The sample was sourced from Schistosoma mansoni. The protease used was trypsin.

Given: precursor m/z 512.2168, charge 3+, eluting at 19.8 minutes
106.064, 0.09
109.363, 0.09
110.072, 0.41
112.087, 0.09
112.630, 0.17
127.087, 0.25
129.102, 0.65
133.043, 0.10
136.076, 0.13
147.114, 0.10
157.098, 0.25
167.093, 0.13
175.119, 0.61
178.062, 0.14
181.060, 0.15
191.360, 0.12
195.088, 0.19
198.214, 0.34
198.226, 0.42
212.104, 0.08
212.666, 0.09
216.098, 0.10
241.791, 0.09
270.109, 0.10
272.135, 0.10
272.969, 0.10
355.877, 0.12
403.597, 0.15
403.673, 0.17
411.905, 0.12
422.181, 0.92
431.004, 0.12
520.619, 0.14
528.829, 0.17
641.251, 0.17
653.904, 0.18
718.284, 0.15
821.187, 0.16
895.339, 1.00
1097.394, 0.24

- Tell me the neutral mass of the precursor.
  Subtract 1.00728 from the m/z and multiply the result by 3: 1533.629 Da.

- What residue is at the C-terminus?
  Arginine [R].

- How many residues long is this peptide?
  Its length is 13 residues.

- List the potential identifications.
  VGPDDRPTC(+57.02)DC(+57.02)SR
Confidence in the match: very high

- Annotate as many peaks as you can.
  * 895.34 = y7
* 422.18 = y3
* 129.10 = a2
* 175.12 = y1
* 157.10 = b2
* 641.25 = y10++
* 718.28 = y12++
* 133.04 = imm. C(cam)
* 270.11 = internal-GPD
* 272.14 = internal-DR
* 112.09 = imm. R-NH3